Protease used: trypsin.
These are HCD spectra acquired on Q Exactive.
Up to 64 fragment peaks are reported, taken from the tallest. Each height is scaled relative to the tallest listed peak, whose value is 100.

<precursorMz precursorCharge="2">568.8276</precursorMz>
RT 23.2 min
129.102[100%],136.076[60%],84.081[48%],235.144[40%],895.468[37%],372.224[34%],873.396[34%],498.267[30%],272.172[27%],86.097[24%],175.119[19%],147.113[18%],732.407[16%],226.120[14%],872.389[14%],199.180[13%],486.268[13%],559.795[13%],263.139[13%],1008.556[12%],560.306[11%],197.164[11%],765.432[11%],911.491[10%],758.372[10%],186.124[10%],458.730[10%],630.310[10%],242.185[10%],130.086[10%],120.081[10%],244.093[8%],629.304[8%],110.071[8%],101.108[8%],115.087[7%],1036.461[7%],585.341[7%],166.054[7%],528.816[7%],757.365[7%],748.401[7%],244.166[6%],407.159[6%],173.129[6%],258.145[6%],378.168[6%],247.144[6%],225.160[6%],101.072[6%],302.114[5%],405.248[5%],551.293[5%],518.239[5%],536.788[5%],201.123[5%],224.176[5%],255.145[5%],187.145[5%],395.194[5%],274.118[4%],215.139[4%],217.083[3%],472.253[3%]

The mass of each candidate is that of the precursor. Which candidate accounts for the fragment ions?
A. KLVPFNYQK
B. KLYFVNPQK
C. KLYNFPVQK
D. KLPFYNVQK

B - KLYFVNPQK. Series b and y, matched ions: 4 for A, 10 for B, 6 for C and 4 for D.

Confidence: 99%
Interpreted peaks: [(84.081, "Imm-K-NH3"), (86.097, "Imm-L/I"), (101.072, "Imm-Q"), (101.108, "a(1)"), (120.081, "Imm-F"), (129.102, "y(1)-H2O"), (130.086, "y(1)-NH3"), (136.076, "Imm-Y"), (147.113, "y(1)"), (224.176, "b(2)-H2O"), (225.160, "b(2)-NH3"), (242.185, "b(2)"), (258.145, "y(2)-NH3"), (372.224, "y(3)"), (405.248, "b(3)"), (486.268, "y(4)"), (560.306, "p-NH3²⁺"), (585.341, "y(5)"), (732.407, "y(6)"), (748.401, "b(6)-NH3"), (765.432, "b(6)"), (895.468, "y(7)"), (1008.556, "y(8)")]